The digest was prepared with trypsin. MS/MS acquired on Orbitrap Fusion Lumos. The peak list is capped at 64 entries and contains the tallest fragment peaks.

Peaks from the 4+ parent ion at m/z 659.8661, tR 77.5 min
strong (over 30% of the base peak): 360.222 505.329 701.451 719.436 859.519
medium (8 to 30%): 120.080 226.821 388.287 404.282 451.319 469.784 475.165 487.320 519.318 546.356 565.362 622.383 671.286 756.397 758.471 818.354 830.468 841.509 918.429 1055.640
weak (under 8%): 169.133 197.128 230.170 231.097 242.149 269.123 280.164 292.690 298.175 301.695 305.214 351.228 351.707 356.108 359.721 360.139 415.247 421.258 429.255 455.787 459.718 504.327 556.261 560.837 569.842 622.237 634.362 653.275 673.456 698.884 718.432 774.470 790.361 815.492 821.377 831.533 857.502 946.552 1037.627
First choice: (tmtpro)-VTPVGTPVTEEDFLQPGNK(tmtpro) (prob. 99%)
Mods: a TMTpro tag on the N-terminus and a TMTpro tag on K19
Molecular formula: C106[13C]14H192N24[15N]4O37
Calculated monoisotopic mass: 2635.4354 Da
Precursor mass error: -0.1 ppm
Labelled peaks: [(120.080, "imm. F"), (169.133, "internal PV-CO"), (197.128, "internal PV"), (231.097, "internal TE"), (242.149, "internal LQ"), (269.123, "internal PGN"), (280.164, "internal TPV-H2O"), (298.175, "internal TPV"), (305.214, "tag ion"), (351.707, "y4-NH3++"), (360.139, "internal TEE"), (360.222, "y4++"), (404.282, "b1"), (451.319, "y1"), (475.165, "internal TEED"), (487.320, "b2-H2O"), (505.329, "b2"), (556.261, "internal PVTEE"), (565.362, "y2"), (622.383, "y3"), (671.286, "internal PVTEED"), (673.456, "a4"), (701.451, "b4"), (719.436, "y4"), (758.471, "b5"), (830.468, "y5-NH3"), (841.509, "b6-H2O"), (859.519, "b6"), (1037.627, "b8-H2O"), (1055.640, "b8")]
Looks chimeric with: (tmtpro)-GLAIDTALPSGEEFPR, charge 3, m/z 659.69; its peaks: b3 546.356, b5 774.470, y7 821.377, y8 918.429, b7 946.552